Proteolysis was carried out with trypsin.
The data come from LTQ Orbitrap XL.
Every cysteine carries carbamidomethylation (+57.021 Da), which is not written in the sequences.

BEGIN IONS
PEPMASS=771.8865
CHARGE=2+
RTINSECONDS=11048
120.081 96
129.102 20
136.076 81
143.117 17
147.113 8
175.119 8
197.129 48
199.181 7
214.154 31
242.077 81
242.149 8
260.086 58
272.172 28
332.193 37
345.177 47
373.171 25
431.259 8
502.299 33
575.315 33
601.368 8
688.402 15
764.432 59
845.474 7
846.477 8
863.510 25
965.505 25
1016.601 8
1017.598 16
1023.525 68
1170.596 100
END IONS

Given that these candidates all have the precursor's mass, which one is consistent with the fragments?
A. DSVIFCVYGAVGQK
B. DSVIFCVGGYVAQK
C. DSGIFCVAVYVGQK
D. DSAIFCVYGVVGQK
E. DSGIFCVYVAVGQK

E.

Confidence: 99%
Interpreted peaks:
F immonium: 120.081
y1-H2O: 129.102
Y immonium: 136.076
y1: 147.113
b3-H2O: 242.077
b3: 260.086
y3: 332.193
a4: 345.177
b4: 373.171
y4: 431.259
y5: 502.299
y6: 601.368
y7: 764.432
y8-NH3: 846.477
y8: 863.510
y9: 1023.525
y10: 1170.596